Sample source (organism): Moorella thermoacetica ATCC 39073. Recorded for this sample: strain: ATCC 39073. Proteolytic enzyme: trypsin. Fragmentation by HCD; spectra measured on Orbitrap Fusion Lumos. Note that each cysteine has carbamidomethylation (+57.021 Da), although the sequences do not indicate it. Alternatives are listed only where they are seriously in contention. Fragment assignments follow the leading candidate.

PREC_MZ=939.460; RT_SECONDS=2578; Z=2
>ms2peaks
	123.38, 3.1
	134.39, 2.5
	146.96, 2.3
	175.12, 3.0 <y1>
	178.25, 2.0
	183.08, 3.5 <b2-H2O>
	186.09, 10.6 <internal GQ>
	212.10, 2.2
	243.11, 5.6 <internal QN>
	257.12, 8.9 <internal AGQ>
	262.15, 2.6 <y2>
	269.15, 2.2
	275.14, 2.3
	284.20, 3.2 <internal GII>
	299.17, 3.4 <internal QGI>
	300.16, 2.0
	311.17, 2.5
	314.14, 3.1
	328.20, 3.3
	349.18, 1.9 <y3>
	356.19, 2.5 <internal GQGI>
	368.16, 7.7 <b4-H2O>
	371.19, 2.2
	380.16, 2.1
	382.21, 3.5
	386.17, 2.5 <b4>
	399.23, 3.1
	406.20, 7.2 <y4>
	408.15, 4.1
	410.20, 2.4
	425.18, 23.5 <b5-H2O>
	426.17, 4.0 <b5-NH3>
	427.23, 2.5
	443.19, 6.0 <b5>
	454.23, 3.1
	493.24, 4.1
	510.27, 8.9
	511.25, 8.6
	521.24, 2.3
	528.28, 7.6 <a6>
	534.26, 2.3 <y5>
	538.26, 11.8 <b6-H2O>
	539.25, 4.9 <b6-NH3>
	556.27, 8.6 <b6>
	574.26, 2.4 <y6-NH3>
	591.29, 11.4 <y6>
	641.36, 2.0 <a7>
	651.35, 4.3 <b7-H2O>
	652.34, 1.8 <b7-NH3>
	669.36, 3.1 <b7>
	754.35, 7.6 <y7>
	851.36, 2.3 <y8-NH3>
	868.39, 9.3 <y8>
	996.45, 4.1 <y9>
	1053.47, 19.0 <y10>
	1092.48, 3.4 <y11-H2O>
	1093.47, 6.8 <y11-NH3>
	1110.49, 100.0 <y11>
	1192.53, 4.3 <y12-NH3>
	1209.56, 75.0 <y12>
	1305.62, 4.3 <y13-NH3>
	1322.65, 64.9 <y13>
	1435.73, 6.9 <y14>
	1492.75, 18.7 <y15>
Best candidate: EAGQGIIVGGQNYGQGSSR
Conf.: 0.99
Mods: none; Share of listed intensity explained: 87%; Backbone bonds with an ion: 15 of 18; Order not fixed by the main ion series: E1-Q4